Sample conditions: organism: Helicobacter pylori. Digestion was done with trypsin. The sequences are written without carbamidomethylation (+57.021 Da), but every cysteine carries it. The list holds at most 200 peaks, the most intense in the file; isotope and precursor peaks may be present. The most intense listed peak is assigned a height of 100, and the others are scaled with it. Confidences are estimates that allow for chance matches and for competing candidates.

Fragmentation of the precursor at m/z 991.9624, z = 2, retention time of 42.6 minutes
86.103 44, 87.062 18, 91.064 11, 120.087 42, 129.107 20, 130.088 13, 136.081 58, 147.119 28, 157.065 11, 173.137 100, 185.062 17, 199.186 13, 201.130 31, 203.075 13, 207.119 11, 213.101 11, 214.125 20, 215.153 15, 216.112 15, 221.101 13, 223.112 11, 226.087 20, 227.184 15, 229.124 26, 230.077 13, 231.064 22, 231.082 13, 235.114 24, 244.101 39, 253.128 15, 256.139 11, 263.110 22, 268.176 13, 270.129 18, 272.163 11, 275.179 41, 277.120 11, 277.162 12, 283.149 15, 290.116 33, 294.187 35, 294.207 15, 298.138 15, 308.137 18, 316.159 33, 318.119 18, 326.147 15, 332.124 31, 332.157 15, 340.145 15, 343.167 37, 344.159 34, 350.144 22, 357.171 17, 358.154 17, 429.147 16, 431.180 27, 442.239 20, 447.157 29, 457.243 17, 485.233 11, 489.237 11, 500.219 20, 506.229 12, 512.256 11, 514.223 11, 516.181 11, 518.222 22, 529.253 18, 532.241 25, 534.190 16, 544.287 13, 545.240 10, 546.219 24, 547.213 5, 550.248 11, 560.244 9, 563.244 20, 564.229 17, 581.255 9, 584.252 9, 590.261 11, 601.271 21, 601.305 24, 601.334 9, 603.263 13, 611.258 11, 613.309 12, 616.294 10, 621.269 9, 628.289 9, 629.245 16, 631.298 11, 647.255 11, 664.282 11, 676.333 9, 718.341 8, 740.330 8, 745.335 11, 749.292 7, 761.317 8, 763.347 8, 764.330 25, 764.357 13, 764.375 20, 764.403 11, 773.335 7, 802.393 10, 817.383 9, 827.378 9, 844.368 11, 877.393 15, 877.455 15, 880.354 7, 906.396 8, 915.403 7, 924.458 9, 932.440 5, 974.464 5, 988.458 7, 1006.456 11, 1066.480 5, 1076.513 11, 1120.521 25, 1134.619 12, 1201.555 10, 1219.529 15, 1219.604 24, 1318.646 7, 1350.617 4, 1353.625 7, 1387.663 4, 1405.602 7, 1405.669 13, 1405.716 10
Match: SLDDFSVVNEIYGSYFK [99%]
PTMs: none
Elemental formula: C92H131N19O30
Monoisotopic mass: 1981.9309 Da
Error: -10.4 ppm
Intensity explained: 24%
Bond coverage: 15 of 16
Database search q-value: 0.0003
Residues whose order the peaks leave open: S1-L2
Annotation:
129.107,y1-H2O
130.088,y1-NH3
147.119,y1
173.137,a2
201.130,b2
277.162,y2-NH3
294.187,y2
298.138,b3-H2O
316.159,b3
431.180,b4
457.243,y3
544.287,y4
560.244,b5-H2O
601.305,y5
647.255,b6-H2O
764.357,b7
764.375,y6
877.455,y7
988.458,y8-H2O
1006.456,y8
1120.521,y9
1201.555,b11-H2O
1219.604,b11
1318.646,y11
1387.663,y12-H2O
1405.669,y12